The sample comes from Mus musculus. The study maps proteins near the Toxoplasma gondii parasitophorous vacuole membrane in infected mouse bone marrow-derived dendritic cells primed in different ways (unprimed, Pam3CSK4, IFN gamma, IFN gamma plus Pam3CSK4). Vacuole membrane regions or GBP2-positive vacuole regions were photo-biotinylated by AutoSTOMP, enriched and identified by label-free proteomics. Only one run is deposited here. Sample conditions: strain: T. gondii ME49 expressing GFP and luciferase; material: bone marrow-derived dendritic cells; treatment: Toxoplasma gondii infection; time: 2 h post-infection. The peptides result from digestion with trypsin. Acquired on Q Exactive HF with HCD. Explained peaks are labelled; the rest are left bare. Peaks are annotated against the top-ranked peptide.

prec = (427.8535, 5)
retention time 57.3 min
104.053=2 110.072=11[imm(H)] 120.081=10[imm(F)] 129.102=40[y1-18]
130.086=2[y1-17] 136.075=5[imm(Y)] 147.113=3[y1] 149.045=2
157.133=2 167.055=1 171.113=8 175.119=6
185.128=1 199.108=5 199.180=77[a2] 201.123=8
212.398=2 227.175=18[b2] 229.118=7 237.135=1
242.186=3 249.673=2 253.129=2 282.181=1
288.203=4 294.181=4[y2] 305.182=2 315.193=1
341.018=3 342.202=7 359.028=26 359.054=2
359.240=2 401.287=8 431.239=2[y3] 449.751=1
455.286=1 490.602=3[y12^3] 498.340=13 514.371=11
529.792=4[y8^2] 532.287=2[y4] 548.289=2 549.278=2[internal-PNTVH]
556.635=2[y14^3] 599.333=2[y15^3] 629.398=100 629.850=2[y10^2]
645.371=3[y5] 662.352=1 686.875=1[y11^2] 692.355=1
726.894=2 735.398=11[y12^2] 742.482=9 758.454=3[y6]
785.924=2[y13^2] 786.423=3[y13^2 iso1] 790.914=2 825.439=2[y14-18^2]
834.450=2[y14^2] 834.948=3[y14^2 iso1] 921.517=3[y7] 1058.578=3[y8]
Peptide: LLLKPTPNTVHYILTHFK [99%]
Calculated mass: 2134.2303 Da
Error: +0.4 ppm
Bonds covered: 15 of 17
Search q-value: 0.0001
Source protein: Prostaglandin G/H synthase 2 (Ptgs2, Q05769)
Residues: 65-82
Organism: Mus musculus
Measured neutral mass: 2134.231 Da
Residues whose order the peaks leave open: T9-V10